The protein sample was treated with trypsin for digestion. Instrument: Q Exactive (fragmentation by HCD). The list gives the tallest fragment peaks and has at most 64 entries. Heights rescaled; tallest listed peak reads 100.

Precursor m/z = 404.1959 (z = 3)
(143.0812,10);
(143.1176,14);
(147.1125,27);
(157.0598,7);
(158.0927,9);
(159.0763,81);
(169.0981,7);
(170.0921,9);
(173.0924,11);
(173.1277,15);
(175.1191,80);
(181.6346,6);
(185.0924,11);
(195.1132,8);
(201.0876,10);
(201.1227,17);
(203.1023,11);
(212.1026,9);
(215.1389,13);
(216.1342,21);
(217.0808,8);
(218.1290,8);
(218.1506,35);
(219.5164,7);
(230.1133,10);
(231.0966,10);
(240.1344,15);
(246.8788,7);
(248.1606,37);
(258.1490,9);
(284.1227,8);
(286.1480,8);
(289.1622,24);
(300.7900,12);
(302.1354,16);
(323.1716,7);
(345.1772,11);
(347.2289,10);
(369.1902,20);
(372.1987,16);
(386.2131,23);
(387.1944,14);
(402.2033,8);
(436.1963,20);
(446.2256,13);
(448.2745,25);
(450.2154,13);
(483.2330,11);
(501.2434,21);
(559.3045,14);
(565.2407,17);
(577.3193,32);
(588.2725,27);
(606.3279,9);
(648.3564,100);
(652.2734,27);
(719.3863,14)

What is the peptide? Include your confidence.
{"SKTEISEM[Oxidation]NR": 0.99}

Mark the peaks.
158.0927 (y1-17) | 175.1191 (y1) | 216.1342 (b2) | 289.1622 (y2) | 372.1987 (y3-64) | 436.1963 (y3) | 446.2256 (b4) | 501.2434 (y4-64) | 559.3045 (b5) | 565.2407 (y4) | 588.2725 (y5-64) | 652.2734 (y5)

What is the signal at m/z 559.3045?
Identity of m/z 559.3045: b5 - the first 5 residues (SKTEI), charge 1+.

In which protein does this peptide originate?
Keratin, type II cytoskeletal 8 (Krt8, Q10758), residues 303 to 312; number of other genes with the same peptide: 1.

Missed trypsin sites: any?
1, C-terminal to K2.

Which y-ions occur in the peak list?
y1, y2, y3, y4 and y5.